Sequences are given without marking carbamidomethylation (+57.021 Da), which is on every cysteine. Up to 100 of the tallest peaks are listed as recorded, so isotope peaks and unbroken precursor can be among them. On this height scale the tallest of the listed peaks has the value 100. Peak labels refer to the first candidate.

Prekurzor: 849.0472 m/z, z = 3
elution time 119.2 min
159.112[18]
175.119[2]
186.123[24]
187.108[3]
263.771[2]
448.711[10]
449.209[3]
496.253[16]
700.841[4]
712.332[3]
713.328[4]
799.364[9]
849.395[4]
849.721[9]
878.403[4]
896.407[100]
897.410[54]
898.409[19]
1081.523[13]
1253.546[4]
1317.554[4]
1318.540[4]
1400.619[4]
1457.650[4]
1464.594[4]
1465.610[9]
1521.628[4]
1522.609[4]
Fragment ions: 175.12 is y1, 496.25 is y4, 712.33 is y6, 799.36 is y7, 896.41 is y8, 448.71 is y8(2+), 1081.52 is y10, 700.84 is y13(2+), 187.11 is b2, 1317.55 is b11, 1464.59 is b12, 1521.63 is b13, 878.40 is y8-H2O, 1253.55 is b11-CH4SO, 1400.62 is b12-CH4SO, 159.11 is a2, 186.12 is internal GK, 449.21 is y8(2+)+i, 897.41 is y8+i, 898.41 is y8+2i
Interpretation: SVDM(ox)DFRYDTAFGKPSTDAYSR (90%)
PTMs: oxidation on M4
Calculated mass: 2544.1227 Da
Error: -1.2 ppm
Intensity explained: 88%
Bond coverage: 10 of 21
Neutral mass: 2544.120 Da
Residues the ladder does not order: S1-V2, D3-D9, T10-A11, T17-D18, A19-S21

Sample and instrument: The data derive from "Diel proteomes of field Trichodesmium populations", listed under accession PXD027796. The sample: organism: Trichodesmium; material: colonies of mixed morphology; setting: open ocean surface, subtropical Atlantic; extract: SDS protein extract, tryptic digest. Digestion protease: trypsin. The instrument used was Q Exactive HF.